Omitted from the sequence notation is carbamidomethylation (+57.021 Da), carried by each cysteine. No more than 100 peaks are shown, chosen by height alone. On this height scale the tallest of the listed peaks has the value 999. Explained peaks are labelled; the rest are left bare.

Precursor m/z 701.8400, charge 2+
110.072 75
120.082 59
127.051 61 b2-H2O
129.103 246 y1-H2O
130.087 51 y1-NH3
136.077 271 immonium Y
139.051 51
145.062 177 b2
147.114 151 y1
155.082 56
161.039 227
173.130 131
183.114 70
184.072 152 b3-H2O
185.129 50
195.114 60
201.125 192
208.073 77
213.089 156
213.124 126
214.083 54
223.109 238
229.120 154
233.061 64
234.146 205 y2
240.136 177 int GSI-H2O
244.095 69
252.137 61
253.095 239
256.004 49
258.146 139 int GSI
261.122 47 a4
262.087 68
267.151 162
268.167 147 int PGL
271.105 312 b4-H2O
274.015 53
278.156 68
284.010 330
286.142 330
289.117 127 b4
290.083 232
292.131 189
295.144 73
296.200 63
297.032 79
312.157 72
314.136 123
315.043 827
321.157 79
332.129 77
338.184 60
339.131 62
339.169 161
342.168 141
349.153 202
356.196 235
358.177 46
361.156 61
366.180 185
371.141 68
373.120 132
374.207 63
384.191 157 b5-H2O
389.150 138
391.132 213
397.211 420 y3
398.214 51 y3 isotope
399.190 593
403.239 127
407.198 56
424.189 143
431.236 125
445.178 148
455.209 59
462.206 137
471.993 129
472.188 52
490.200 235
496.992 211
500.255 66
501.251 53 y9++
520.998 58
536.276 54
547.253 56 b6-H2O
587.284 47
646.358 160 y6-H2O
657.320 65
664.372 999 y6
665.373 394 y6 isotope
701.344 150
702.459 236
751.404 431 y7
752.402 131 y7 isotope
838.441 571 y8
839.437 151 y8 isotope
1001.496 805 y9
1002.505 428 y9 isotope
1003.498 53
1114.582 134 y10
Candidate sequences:
#1 GSGSIYSSPGLYSK | 90%
Modifications: none; Elemental formula: C62H95N15O22; Precursor mass error: -8.7 ppm; Protein: Fermitin family homolog 2 (FERMT2, Q96AC1); Order taken from the database: G1-S2, G3-S4, P9-L11

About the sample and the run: Sample from Homo sapiens. Frag. method: HCD.